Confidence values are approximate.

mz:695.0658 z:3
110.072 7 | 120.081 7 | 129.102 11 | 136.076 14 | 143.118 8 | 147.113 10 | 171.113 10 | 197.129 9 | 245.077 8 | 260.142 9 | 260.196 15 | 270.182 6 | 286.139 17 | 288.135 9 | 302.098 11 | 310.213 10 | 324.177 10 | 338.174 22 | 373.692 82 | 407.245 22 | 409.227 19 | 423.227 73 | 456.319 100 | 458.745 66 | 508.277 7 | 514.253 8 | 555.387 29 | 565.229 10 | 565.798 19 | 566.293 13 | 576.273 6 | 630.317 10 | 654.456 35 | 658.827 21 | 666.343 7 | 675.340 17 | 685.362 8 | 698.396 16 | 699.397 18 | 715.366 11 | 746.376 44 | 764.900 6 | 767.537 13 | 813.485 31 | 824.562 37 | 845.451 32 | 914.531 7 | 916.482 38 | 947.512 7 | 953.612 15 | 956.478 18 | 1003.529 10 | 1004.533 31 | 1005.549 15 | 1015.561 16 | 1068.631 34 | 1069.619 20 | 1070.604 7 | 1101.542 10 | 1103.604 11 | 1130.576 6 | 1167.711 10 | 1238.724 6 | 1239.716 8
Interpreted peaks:
y(1) +K: 147.11
y(2) +L: 260.20
y(4) +PV: 456.32
y(5) +V: 555.39
y(6) +V: 654.46
y(7) +L: 767.54
y(8) +G: 824.56
y(9) +E: 953.61
y(10) +D: 1068.63
y(11) +V: 1167.71
y(12) +A: 1238.72
b(5): 576.27
b(6) +V: 675.34
b(6) 2+: 338.17
b(7) +A: 746.38
b(7) 2+: 373.69
b(8) +V: 845.45
b(8) 2+: 423.23
b(9) +A: 916.48
b(9) 2+: 458.75
b(10) +V: 1015.56
b(10) 2+: 508.28
b(11) +D: 1130.58
b(11) 2+: 565.80
b(12) 2+ +E: 630.32
b(13) 2+ +G: 658.83
b(14) 2+ +L: 715.37
b(15) 2+ +V: 764.90
y(1)-H2O: 129.10
internal VA-CO: 143.12
internal VA: 171.11
internal VP: 197.13
internal DE: 245.08
internal VAV: 270.18
internal AVD: 286.14
internal DEG: 302.10
internal PVL: 310.21
imm. H: 110.07
Candidate: HIHMGVAVAVDEGLVVPVLK
Confidence: 99%
Also possible: none in contention
Mods: none | Molecular formula: C95H159N25O25S | Calculated mass: 2082.1660 Da | Explained intensity: 72% | Cleavages seen: 14 of 19 | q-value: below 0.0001 | Protein match: Dihydrolipoamide acetyltransferase component of pyruvate dehydrogenase complex (Celly_2072, F0REB8) | Location: 404-423 | Protein's organism: Cellulophaga lytica | Order not shown by the fragments: H1-G5, P17-V18
Probably mixed in: VTSFHIVGDITTPNAIASLK, 3+, precursor 695.38. Ions: b(6) 685.36, y(8) 813.49, y(9) 914.53, b(9) 956.48

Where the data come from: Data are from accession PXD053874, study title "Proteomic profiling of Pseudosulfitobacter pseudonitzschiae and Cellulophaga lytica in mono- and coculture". Species listed for the study: Cellulophaga lytica and Pseudosulfitobacter pseudonitzschiae. Digestion of the proteins employed trypsin. The fragmentation method was HCD, and the measurements were made on Orbitrap Exploris 480.